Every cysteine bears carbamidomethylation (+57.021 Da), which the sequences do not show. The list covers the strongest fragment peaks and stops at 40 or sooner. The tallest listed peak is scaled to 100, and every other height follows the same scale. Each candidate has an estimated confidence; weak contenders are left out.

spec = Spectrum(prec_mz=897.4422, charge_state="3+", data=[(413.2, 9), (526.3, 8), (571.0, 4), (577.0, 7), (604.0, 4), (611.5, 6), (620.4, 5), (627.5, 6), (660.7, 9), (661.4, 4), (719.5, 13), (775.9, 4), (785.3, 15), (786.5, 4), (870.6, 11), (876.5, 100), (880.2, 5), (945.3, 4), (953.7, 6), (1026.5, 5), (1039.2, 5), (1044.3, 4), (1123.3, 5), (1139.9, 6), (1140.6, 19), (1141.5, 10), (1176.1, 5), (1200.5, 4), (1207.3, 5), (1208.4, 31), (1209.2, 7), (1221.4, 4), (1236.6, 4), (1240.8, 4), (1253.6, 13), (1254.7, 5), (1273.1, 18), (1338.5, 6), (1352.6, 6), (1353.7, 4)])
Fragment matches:
413.2 y3 +HEK
526.3 y4 +L
785.3 y6 +CV
1026.5 y8 +QL
1140.6 y9 +N
571.0 y9^2
1253.6 y10 +L
627.5 y10^2
1352.6 y11 +V
876.5 b7
1039.2 b8 +Y
620.4 b10^2 +LS
1338.5 b11 +V
719.5 b12^2 +V
775.9 b13^2 +L
953.7 b16^2 +NQL
1139.9 b19^2 +CVL
1208.4 b20^2 +H
1273.1 b21^2 +E
1236.6 y10-NH3
1221.4 b10-H2O
660.7 b11-H2O^2
786.5 y6 iso1
1141.5 y9 iso1
1254.7 y10 iso1
1353.7 y11 iso1
Best match: RM(ox)PCAEDYLSVVLNQLCVLHEK
Confidence: likely
Also possible: RMP(ox)CAEDYLSVVLNQLCVLHEK, long shot
Protein's organism: Homo sapiens | Observed mass: 2689.305 Da

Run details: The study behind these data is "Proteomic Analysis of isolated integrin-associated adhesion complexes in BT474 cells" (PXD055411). This sample is of Homo sapiens origin. Conditions of this sample: strain: BT474; material: isolated integrin-associated adhesion complexes. Instrument for these spectra: LTQ FT. Fragment m/z values are accurate only to about 0.5.